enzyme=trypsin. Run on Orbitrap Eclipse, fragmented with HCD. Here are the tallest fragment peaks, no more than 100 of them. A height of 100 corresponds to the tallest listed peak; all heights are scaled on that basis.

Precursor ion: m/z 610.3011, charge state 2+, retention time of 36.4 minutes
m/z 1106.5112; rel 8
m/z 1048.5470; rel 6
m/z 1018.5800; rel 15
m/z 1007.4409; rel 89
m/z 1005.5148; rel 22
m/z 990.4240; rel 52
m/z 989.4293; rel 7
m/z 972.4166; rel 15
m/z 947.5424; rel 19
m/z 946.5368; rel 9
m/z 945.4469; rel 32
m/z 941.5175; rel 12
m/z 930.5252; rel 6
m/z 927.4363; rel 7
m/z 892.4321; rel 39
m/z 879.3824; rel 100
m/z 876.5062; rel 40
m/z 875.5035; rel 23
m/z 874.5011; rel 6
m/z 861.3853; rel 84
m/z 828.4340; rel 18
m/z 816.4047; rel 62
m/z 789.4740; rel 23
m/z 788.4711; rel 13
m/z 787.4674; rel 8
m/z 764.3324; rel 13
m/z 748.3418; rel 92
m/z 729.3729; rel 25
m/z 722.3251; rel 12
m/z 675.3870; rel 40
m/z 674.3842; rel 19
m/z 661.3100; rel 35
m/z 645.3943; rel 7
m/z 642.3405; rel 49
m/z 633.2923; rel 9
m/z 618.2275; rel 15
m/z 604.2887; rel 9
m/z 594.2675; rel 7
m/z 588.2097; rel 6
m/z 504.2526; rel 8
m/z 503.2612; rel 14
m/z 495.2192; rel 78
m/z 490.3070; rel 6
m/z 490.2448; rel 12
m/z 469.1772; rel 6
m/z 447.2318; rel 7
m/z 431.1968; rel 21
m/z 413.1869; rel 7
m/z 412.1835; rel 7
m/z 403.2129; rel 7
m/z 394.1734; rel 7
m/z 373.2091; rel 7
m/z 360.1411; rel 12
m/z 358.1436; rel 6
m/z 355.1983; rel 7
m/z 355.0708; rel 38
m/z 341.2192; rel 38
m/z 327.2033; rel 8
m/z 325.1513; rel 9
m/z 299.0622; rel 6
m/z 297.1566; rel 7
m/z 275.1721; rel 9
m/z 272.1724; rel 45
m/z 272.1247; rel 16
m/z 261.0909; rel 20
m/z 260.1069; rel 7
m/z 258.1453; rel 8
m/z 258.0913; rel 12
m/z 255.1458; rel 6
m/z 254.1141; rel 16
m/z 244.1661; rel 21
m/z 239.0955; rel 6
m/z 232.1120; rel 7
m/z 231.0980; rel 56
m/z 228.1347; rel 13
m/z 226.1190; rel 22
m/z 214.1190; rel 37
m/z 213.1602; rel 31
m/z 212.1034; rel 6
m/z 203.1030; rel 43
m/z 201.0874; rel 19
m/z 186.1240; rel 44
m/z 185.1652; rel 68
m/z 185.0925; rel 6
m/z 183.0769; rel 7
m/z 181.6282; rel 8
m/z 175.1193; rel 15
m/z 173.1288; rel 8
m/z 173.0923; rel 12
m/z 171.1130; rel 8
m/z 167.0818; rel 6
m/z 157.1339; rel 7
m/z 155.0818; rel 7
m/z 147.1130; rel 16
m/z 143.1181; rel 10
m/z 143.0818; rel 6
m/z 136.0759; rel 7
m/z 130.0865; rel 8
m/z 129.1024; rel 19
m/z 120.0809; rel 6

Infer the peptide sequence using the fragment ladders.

The precursor is at m/z 610.3011, its charge is 2+, and its neutral mass is 1218.588 Da.

y ladder as read from the C-terminus, with water plus a proton (19.018) as the base:
y1 175.1193: +156.1015 = R
y2 272.1724: +97.0531 = P
y3 403.2129: +131.0405 = M
y4 490.2448: +87.0319 = S
y5 604.2887: +114.0439 = N
y6 661.3100: +57.0213 = G
y7 748.3418: +87.0318 = S
y8 879.3824: +131.0406 = M
y9 1007.4409: +128.0585 = Q
y10 1106.5112: +99.0703 = V
The whole peptide (MH+) lies 113.08 above the last y ion, matching L/I

b series from the N-terminal end, starting value H+ (1.007):
b2 213.1602: +212.1529 = tentatively L/I + V, order unknown
b3 341.2192: +128.0590 = Q

The peptide that matches is IVQMSGNSMPR, with a calculated mass of 1218.585 Da. Caveat: nothing in these steps tells L from I.

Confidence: near certain
Peak assignments: 175.1193 is y1, 185.1652 is a2, 213.1602 is b2, 255.1458 is y2-NH3, 272.1724 is y2, 341.2192 is b3, 403.2129 is y3, 490.2448 is y4, 495.2192 is y9-H2O++, 604.2887 is y5, 661.3100 is y6, 748.3418 is y7, 879.3824 is y8, 989.4293 is y9-H2O, 990.4240 is y9-NH3, 1007.4409 is y9, 1106.5112 is y10
Apparently also in the isolation window: TEEPMEMEPK (2+, m/z 610.76): 147.1130 is y1, 231.0980 is b2, 244.1661 is y2, 360.1411 is b3, 373.2091 is y3, 504.2526 is y4, 633.2923 is y5, 764.3324 is y6, 861.3853 is y7